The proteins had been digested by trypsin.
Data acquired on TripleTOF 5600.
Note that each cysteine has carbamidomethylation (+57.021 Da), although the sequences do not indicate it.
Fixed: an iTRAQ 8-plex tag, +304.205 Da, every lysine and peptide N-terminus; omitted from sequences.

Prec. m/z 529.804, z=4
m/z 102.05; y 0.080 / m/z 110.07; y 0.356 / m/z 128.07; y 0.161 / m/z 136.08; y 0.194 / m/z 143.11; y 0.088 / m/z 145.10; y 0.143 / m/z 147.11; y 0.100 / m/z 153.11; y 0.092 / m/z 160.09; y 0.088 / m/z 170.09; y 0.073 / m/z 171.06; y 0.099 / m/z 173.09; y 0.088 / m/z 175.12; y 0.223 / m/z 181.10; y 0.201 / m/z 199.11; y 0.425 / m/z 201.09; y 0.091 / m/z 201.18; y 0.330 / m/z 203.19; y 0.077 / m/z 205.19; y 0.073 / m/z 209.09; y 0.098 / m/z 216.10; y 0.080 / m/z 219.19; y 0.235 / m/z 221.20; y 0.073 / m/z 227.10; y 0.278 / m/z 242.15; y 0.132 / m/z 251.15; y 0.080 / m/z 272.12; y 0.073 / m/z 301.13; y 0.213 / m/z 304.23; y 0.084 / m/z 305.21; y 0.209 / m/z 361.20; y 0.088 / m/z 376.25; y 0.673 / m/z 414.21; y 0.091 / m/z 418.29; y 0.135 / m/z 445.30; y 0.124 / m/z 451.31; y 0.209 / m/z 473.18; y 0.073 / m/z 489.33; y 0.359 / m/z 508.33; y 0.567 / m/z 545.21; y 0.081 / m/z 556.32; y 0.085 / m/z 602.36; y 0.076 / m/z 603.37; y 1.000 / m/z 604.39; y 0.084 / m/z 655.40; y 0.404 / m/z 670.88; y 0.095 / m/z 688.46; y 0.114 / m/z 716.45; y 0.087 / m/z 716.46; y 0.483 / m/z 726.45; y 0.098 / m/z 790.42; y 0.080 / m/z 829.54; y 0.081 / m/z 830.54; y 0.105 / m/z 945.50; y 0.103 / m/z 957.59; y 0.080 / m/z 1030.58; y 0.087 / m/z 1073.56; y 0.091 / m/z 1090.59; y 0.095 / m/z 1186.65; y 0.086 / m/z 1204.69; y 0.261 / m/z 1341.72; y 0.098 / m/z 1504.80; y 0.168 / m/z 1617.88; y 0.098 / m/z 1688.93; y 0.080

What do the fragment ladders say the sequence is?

Converting the precursor at m/z 529.804 (4+) to neutral mass gives 2115.187 Da.

y ions, from the C-terminus, starting at water plus a proton (19.018):
y1 451.31: +432.29 = K(+304.21)
y2 508.33: +57.02 = G
y3 655.40: +147.07 = F
y4 726.45: +71.05 = A
Whole peptide (MH+) minus the last y ion: 1389.74 = an unassigned stretch

The b ladder begins at 1.007 (a proton) and is read from the N-terminus:
b1 376.25: +375.24 = A with the terminal +304.21
b2 489.33: +113.08 = L/I
b3 603.37: +114.04 = N
b4 716.46: +113.09 = L/I
b5 829.54: +113.08 = L/I
b6 957.59: +128.05 = Q

Between the cleavages of b 957.59 and y 726.45, by the precursor mass: 433.16 = an unassigned stretch

That gives ALNLLQ[gap 433.16]AFGK; these steps do not settle the rest. Each L may be isoleucine.

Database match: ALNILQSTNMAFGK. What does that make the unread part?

- STNM: calculated 433.163, observed 433.16
Its calculated mass is 2115.197 Da, and the precursor gives 2115.187.

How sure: 99%
Peaks accounted for:
- y1, 451.31
- y2, 508.33
- y3, 655.40
- y4, 726.45
- b1, 376.25
- b2, 489.33
- b3, 603.37
- b4, 716.46
- b5, 829.54
- b6, 957.59
- a4, 688.46
- tag ion, 305.21